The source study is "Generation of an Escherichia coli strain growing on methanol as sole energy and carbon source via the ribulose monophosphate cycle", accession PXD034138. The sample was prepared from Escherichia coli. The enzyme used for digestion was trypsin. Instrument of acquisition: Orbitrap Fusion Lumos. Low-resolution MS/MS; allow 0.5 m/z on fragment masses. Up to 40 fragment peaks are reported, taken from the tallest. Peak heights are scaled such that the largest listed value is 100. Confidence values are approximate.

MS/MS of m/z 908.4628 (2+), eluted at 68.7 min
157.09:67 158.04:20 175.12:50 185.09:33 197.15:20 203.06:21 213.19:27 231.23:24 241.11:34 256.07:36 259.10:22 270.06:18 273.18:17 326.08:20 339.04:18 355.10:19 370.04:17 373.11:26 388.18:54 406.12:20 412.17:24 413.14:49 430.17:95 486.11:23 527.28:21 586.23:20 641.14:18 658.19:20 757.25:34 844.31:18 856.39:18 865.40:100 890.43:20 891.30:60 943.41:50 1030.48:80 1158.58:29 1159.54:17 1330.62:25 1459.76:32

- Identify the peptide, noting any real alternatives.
  [+43.0058]-IVTEGDKSSVVNNPTGR
Match confidence: fairly high
Runners-up: nothing close

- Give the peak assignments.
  [(175.12, "y1"), (430.17, "y4"), (757.25, "y7"), (856.39, "y8"), (943.41, "y9"), (1030.48, "y10"), (1330.62, "y13"), (1459.76, "y14"), (157.09, "b1"), (256.07, "b2"), (486.11, "b4"), (412.17, "y4-H2O"), (413.14, "y4-NH3"), (527.28, "y5-NH3"), (339.04, "b3-H2O"), (658.19, "y6 or b6"), (1158.58, "y11 or b11")]

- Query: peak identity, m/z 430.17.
  Ion y4 is the peak at m/z 430.17: the last 4 residues (PTGR), charge 1+.

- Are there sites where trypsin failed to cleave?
  Missed cleavage count: 1; located after K7.